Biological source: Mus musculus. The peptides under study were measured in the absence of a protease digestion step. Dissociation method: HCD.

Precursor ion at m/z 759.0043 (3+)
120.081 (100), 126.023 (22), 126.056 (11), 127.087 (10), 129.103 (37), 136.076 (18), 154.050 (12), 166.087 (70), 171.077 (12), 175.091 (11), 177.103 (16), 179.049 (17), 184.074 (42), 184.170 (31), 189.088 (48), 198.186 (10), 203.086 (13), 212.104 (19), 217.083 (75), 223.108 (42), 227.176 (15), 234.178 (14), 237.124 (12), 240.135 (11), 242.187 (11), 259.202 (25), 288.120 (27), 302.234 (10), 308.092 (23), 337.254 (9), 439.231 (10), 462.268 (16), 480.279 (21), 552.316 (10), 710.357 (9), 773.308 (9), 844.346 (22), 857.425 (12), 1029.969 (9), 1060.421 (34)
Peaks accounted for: 166.087 y1+; 223.108 y2+; 710.357 y6+; 857.425 y7+; 1029.969 y18++; 217.083 b2+; 288.120 b3+; 1060.421 b10+; 189.088 a2+; 212.104 internal PN; 120.081 imm. F
Proposed sequence: SEAAADREDDPNFFKMVEGF (0.90)
Monoisotopic mass: 2273.9899 Da
Bonds covered: 7 of 19
Taxon: Mus musculus
Precursor neutral mass: 2273.991 Da
Residues whose order the peaks leave open: S1-E2, A4-D10, P11-F13, K15-E18